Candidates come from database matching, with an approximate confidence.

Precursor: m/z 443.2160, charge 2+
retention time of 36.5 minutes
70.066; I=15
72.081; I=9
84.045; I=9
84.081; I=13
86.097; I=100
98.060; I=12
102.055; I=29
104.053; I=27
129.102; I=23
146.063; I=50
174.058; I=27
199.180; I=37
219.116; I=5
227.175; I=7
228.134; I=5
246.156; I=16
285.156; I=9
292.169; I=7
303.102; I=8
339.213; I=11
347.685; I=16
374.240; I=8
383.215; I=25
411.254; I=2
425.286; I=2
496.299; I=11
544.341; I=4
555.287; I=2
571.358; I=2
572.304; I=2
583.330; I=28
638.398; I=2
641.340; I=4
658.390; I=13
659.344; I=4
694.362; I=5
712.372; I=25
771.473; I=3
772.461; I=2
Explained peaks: 84.045: Imm-E-H2O, 86.097: Imm-L/I, 102.055: Imm-E, 104.053: Imm-M, 146.063: a1, 174.058: b1, 246.156: y2, 292.169: y5 2+, 303.102: b2, 347.685: y6-H2O 2+, 383.215: y3, 496.299: y4, 583.330: y5, 694.362: y6-H2O, 712.372: y6
Potential peptides: {"(ac)-MESLHAR": 0.99}
Modifications: acetylation on the N-terminus | Formula: C36H60N12O12S | Intensity explained: 66% | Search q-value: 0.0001 | Observed mass: 884.417 Da

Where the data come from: The sample originates from Mus musculus. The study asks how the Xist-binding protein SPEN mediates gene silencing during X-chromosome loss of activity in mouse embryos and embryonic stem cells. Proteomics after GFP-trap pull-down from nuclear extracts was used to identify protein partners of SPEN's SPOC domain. Experimental condition: material: nuclear extract; extract: GFP-trap immunoprecipitate. The proteins were cleaved with trypsin. Acquisition: HCD on Q Exactive HF-X.